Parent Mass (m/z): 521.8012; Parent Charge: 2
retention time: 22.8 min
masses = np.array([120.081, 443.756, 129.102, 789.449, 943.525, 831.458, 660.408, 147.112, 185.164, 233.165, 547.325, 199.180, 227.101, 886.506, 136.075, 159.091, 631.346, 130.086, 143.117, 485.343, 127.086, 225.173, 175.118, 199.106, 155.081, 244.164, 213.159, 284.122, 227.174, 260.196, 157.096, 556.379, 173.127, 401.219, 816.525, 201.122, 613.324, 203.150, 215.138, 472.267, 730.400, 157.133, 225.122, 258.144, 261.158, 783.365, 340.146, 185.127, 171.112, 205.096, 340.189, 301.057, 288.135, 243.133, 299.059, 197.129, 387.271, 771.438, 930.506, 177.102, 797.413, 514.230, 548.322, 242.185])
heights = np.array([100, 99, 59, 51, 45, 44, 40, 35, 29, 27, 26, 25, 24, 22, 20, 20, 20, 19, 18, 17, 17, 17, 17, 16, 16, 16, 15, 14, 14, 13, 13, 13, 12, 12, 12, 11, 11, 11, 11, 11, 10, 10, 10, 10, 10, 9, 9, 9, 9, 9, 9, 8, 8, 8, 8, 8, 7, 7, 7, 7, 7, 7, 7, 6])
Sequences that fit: {"VGPEIC[+71.0371]LLK": 0.75}
Measured neutral mass: 1041.588 Da
Matched peaks:
m/z 443.756: y_7++
m/z 129.102: a_2
m/z 789.449: y_6
m/z 943.525: y_8
m/z 660.408: y_5
m/z 147.112: y_1
m/z 547.325: y_4
m/z 886.506: y_7
m/z 130.086: y_1-NH3
m/z 284.122: int. GPE
m/z 260.196: y_2
m/z 157.096: b_2
m/z 401.219: int. IC[+71.0371]L
m/z 472.267: y_8++
m/z 771.438: y_6-H2O
m/z 514.230: int. PEIC[+71.0371]
m/z 242.185: y_2-H2O

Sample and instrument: The sample was taken from Arabidopsis thaliana. Sample conditions: material: anthers; time: flower stage 12-15; extract: immunoprecipitate. Proteolysis was carried out with trypsin. These are HCD spectra acquired on LTQ.